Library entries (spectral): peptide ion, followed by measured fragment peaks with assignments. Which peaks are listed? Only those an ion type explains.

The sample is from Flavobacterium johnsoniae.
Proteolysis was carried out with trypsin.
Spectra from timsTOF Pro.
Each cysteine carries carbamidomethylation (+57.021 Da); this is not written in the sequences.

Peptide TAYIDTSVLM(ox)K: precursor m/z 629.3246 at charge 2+
294.154 3 y2
336.154 23 b3
392.180 4 YID internal
403.182 5 DTSV internal
407.232 12 y3
421.247 8 a4
449.243 3 b4
452.746 3 y8-H2O++
493.233 2 YIDT internal
506.304 8 y4
529.337 4 y5-CH4SO
543.283 13 y9++
564.270 4 b5
593.331 17 y5
694.379 24 y6
745.408 47 y7-CH4SO
791.396 3 y7-H2O
809.409 100 y7
833.403 2 b8-H2O
858.492 34 y8-CH4SO
904.474 5 y8-H2O
922.491 63 y8
1021.558 10 y9-CH4SO
1085.552 49 y9
Confidence: 0.99

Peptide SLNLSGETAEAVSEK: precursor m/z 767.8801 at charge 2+
298.144 4 b3-NH3
315.164 37 b3
363.193 10 y3
462.255 16 y4
497.276 14 b5-H2O
545.254 12 y11-H2O++
555.275 8 b6-NH3
644.330 7 y6-H2O
733.375 20 y7
834.428 19 y8
963.477 24 y9
1002.471 13 b10
1020.483 65 y10
1073.501 5 b11
1107.511 100 y11
1220.592 19 y12
1317.615 7 y13-NH3
Confidence: 0.99

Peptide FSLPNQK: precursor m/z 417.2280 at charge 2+
207.115 5 a2
258.150 7 y2-NH3
275.172 6 y2
340.162 19 PNQ internal
389.213 8 y3
469.246 16 y4-NH3
486.267 100 y4
599.356 13 y5
669.344 3 b6-H2O
686.375 10 y6
Confidence: 0.99